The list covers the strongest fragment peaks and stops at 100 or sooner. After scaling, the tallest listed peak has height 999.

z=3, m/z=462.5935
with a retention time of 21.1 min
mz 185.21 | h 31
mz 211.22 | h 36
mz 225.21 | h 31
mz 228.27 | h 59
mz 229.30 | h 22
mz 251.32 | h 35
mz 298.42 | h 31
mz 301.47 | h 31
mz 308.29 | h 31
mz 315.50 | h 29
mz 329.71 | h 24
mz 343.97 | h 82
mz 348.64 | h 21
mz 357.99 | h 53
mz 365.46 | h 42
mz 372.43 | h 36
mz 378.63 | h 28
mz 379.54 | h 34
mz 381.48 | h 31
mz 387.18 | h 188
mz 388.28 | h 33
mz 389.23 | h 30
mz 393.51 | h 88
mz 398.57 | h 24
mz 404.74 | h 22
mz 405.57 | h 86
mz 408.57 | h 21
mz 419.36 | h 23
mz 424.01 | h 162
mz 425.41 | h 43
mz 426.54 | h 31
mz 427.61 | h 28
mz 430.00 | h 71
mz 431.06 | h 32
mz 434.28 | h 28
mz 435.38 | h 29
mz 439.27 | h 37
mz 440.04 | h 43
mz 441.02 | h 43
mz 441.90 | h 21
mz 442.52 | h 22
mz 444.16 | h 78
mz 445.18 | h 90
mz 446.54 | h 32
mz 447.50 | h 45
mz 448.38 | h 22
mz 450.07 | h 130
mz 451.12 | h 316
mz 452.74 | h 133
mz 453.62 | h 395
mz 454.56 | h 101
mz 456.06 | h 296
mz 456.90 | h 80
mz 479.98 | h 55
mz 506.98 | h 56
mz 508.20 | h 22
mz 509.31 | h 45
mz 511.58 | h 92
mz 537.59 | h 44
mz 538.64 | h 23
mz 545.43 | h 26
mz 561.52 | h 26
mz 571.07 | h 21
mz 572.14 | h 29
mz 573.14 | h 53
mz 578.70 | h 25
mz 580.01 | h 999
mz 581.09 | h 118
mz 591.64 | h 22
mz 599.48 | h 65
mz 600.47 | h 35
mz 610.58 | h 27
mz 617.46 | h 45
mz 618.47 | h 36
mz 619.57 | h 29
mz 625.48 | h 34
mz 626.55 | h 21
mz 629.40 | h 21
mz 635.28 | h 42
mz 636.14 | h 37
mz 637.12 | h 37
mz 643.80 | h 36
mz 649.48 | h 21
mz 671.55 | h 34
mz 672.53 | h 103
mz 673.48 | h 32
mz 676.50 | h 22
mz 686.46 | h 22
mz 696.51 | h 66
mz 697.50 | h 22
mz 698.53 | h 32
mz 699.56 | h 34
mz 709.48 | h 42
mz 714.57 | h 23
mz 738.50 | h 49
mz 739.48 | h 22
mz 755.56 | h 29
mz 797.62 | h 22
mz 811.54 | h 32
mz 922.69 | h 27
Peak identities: 185.21 (y(1)) | 387.18 (y(9)^3+) | 405.57 (y(6)^2+) | 509.31 (y(4)) | 511.58 (y(8)^2+) | 580.01 (y(9)^2+) | 672.53 (y(5)) | 673.48 (y(5) iso1)
Likeliest peptide: VQHVIHYQVPR[Label:13C(6)15N(4)] (confident, 99%)
Chemical formula: C57[13C]6H98N16[15N]4O15
Theoretical neutral mass: 1384.7603 Da
Precursor error: -1.2 ppm
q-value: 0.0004
Residues the ladder does not order: V1-Q2, V4-I5, Q8-P10

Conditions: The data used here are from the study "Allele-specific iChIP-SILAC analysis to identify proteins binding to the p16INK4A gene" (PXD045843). Material from Homo sapiens was analysed. Sample conditions: strain: HCT116; material: cells; treatment: anti-FLAG immunoprecipitation (iChIP of p16INK4A locus). enzyme=trypsin. The instrument was LTQ Orbitrap Velos, and the fragmentation method was CID. Fragment m/z values are accurate only to about 0.5.